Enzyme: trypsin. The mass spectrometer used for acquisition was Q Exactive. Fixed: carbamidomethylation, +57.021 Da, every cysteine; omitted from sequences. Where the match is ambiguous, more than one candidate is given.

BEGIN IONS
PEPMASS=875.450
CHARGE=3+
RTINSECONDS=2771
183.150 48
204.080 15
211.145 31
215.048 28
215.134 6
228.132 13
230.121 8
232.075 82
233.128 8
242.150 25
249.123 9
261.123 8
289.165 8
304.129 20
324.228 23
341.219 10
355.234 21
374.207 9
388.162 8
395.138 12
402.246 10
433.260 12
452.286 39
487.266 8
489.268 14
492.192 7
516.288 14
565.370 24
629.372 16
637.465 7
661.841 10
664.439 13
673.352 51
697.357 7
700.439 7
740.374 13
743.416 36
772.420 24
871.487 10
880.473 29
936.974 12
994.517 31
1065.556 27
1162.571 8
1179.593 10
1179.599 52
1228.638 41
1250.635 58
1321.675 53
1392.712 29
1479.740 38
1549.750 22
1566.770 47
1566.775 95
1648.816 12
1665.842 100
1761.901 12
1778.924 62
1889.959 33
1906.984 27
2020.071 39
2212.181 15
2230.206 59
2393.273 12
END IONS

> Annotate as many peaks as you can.
y2 289.165, y3 402.246, y4 516.288, y5 629.372, y6 743.416, y7 880.473, y8 994.517, y9 1065.556, y10 1179.599, y11 1250.635, y12 1321.675, y13 1392.712, y14 1479.740, y14++ 740.374, y15 1566.775, y16 1665.842, y17 1778.924, y18 1906.984, y19 2020.071, y21 2230.206, y22 2393.273, b2 232.075, b3 395.138, b4 492.192, y10-NH3 1162.571, y15-NH3 1549.750, y16-NH3 1648.816, y17-NH3 1761.901, y18-NH3 1889.959, y21-H2O 2212.181, a2 204.080, internal-PI-CO 183.150, internal-PI 211.145, internal-YP-CO 233.128, internal-LQ 242.150, internal-YP 261.123, internal-PIL 324.228, internal-QLV 341.219, internal-ILQ 355.234, internal-YPI 374.207, internal-PILQ 452.286, internal-PILQL 565.370, internal-PILQLV 664.439

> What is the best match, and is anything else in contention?
ACYPILQLVSSAAANANHNLNLNR (prob. 0.99)

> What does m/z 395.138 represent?
The peak at m/z 395.138 is assigned to b3, which represents the first 3 residues (ACY), charge 1+.

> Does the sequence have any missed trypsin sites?
No missed cleavages.

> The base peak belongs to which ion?
The signal at m/z 1665.842 is annotated y16: the last 16 residues (VSSAAANANHNLNLNR), charge 1+.

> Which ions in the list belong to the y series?
y2, y3, y4, y5, y6, y7, y8, y9, y10, y11, y12, y13, y14, y15, y16, y17, y18, y19, y21 and y22.